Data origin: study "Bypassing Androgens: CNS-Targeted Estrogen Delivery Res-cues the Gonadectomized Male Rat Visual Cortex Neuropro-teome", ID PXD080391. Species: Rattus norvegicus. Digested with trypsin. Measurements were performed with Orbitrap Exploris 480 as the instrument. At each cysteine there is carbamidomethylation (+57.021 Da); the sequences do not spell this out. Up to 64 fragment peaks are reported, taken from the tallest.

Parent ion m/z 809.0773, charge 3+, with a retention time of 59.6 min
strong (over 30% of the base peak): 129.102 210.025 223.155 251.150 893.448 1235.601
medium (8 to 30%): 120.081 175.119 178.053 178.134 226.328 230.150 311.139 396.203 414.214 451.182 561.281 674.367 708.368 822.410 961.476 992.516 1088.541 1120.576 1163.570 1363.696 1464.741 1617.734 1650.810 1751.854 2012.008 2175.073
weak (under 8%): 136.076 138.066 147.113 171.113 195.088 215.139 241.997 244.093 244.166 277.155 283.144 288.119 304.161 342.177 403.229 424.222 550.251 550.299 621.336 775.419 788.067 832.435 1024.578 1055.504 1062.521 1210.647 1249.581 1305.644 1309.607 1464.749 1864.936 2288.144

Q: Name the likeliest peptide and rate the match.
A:
1. HIYFITGETKDQVANSAFVER 0.99

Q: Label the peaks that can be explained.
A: y1 = 175.12 | y2 = 304.16 | y3 = 403.23 | y4 = 550.30 | y5 = 621.34 | y6 = 708.37 | y7 = 822.41 | y8 = 893.45 | y9 = 992.52 | y10 = 1120.58 | y11 = 1235.60 | y12 = 1363.70 | y13 = 1464.74 | y15 = 1650.81 | y16 = 1751.85 | y17 = 1864.94 | y18 = 2012.01 | y19 = 2175.07 | y20 = 2288.14 | b2 = 251.15 | b3 = 414.21 | b4 = 561.28 | b5 = 674.37 | b6 = 775.42 | b7 = 832.44 | b8 = 961.48 | b9 = 1062.52 | b11 = 1305.64 | b3-H2O = 396.20 | a2 = 223.16 | VA internal = 171.11 | IT internal = 215.14 | TK internal = 230.15 | DQ internal = 244.09 | IY internal = 277.16 | YF-CO internal = 283.14 | TGE internal = 288.12 | YF internal = 311.14 | IYF internal = 424.22 | imm(F) = 120.08 | imm(Y) = 136.08

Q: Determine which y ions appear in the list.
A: y1, y2, y3, y4, y5, y6, y7, y8, y9, y10, y11, y12, y13, y15, y16, y17, y18, y19 and y20.

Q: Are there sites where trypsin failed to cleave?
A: Missed cleavages: 1; C-terminal to K10.